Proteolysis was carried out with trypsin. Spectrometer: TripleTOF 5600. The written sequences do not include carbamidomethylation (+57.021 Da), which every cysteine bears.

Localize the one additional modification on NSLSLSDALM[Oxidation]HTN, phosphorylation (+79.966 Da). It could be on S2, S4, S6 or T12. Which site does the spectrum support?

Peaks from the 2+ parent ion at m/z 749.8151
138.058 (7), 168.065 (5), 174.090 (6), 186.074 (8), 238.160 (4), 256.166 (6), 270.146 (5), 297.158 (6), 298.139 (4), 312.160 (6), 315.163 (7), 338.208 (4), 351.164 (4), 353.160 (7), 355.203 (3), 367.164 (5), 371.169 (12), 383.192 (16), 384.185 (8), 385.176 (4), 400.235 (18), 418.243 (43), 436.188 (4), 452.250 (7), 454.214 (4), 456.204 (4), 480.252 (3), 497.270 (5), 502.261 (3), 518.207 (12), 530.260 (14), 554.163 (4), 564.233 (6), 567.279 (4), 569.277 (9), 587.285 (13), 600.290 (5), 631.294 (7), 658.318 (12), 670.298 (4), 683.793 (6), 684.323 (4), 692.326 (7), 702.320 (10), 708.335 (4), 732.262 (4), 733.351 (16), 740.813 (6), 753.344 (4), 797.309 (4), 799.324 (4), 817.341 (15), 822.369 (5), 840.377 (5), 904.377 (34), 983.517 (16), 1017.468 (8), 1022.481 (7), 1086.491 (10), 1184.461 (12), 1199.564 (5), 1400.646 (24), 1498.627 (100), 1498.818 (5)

b3 at 315.163 and y10 at 1184.461 can be explained by S4 but not by S2. What is seen for y8 at 904.377 and y9 at 1017.468 fits S4 and does not fit S6. Localization to S4 is in line with y4 at 518.207, y7 at 817.341 and y8 at 904.377; localization to T12 is not. The answer is S4, corresponding to NSLS[Phospho]LSDALM[Oxidation]HTN.

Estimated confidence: 99%
Annotated peaks: {"1498.627": "parent", "904.377": "y8", "817.341": "y7", "518.207": "y4", "1184.461": "y10", "371.169": "y3", "702.320": "y6", "1086.491": "y10-H3PO4", "1017.468": "y9", "384.185": "b4-H3PO4", "353.160": "y3-H2O", "315.163": "b3", "631.294": "y5", "297.158": "b3-H2O", "174.090": "a2", "683.793": "b12++", "740.813": "parent-H2O++", "497.270": "b5-H3PO4", "1199.564": "y11-H3PO4", "600.290": "y11-H3PO4++", "797.309": "b7", "298.139": "b3-NH3", "684.323": "y6-H2O"}